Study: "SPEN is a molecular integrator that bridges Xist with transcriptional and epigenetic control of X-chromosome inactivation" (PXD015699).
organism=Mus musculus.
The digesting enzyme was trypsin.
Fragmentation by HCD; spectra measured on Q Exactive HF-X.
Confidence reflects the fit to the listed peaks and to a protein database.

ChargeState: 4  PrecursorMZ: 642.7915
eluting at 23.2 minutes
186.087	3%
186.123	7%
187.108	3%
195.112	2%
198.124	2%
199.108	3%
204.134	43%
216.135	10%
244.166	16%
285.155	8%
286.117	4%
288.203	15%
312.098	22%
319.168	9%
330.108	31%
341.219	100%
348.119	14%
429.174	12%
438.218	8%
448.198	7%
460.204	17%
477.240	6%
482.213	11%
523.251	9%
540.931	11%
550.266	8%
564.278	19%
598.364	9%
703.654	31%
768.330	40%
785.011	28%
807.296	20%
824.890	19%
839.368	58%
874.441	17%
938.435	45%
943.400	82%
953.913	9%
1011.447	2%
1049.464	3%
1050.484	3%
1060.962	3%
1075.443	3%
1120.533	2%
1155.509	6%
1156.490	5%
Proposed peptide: SKEDPDREARPETHLDEDEDGK
Est. probability: 90%
Modified residues: none
Bond coverage: 6 of 21
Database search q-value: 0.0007
Protein match: DNA (cytosine-5)-methyltransferase 1 (Dnmt1, P13864)
Location: 254-275
Protein's organism: Mus musculus
Assignments: y2 = 204.134, y4 = 448.198, y7 = 807.296, y18+++ = 703.654, y20+++ = 785.011, b2 = 216.135, b4 = 460.204, b14++ = 824.890, b14+++ = 550.266, b18++ = 1060.962, y2-H2O = 186.123, y2-NH3 = 187.108, b2-H2O = 198.124, b2-NH3 = 199.108, b9-NH3 = 1011.447